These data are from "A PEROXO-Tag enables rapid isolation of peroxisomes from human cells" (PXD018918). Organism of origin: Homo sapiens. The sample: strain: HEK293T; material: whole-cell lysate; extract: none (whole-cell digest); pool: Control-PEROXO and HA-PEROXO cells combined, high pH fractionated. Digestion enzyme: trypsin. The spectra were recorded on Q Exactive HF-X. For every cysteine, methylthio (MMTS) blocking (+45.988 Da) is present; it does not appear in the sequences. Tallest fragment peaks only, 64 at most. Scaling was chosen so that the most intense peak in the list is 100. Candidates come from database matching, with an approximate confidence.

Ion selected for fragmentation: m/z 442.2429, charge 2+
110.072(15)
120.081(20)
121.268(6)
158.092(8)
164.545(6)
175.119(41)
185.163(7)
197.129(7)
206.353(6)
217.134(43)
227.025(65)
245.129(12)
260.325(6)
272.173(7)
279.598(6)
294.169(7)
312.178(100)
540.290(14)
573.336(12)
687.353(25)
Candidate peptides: {"VPFLDHR": "95%"}
Calculated monoisotopic mass: 882.4712 Da; Share of listed intensity explained: 70%; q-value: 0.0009; Organism: Homo sapiens; Stretches of unproven order: V1-P2, L4-D5
Labelled peaks: 110.072 is immonium H, 120.081 is immonium F, 158.092 is y1-17, 175.119 is y1, 197.129 is b2, 217.134 is int PF-28, 245.129 is int PF, 294.169 is y2-18, 312.178 is y2, 540.290 is y4, 687.353 is y5